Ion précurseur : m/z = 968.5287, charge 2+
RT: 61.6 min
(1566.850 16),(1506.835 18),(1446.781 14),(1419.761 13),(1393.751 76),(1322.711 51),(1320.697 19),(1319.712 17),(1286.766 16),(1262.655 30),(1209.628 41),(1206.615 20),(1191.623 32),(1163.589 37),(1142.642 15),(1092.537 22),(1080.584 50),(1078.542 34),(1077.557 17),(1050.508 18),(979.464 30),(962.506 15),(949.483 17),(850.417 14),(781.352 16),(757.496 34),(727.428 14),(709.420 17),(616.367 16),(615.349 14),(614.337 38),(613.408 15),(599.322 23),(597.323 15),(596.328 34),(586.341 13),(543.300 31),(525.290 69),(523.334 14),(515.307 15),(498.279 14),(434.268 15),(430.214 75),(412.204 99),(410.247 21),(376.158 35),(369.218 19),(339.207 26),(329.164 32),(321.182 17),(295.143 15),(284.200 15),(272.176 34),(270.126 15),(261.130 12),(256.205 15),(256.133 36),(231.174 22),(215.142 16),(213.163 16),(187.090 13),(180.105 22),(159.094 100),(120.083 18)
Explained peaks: 159.09 -> imm. W, 213.16 -> y2-H2O+, 215.14 -> TI internal, 231.17 -> y2+, 284.20 -> ALV internal, 329.16 -> b3+, 412.20 -> b4-H2O+, 430.21 -> b4+, 515.31 -> a5+, 525.29 -> b5-H2O+, 543.30 -> b5+, 586.34 -> a6+, 596.33 -> b6-H2O+, 614.34 -> b6+, 709.42 -> b7-H2O+, 727.43 -> b7+, 1080.58 -> y10+, 1191.62 -> y11-H2O+, 1209.63 -> y11+, 1322.71 -> y12+, 1393.75 -> y13+, 1506.84 -> y14+
ID: AAWTIALESQDHPTALVL - 0.90
Elemental formula: C88H138N22O27 | Theoretical neutral mass: 1935.0102 Da | Precursor error: +16.9 ppm | Intensity explained: 51% | Bonds covered: 7 of 17 | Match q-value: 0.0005 | From protein: Transketolase (tkt, A0A1D2K664) | Protein's organism: Brochothrix thermosphacta | Measured neutral mass: 1935.043 Da | Termini: one end was not made by the enzyme

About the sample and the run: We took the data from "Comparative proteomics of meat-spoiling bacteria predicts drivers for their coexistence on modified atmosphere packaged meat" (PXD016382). Recorded for this sample: material: bacterial cells; medium: meat simulation medium; time: exponential growth phase. Digestion of the proteins employed trypsin. Data were collected with HCD fragmentation on Q Exactive HF-X.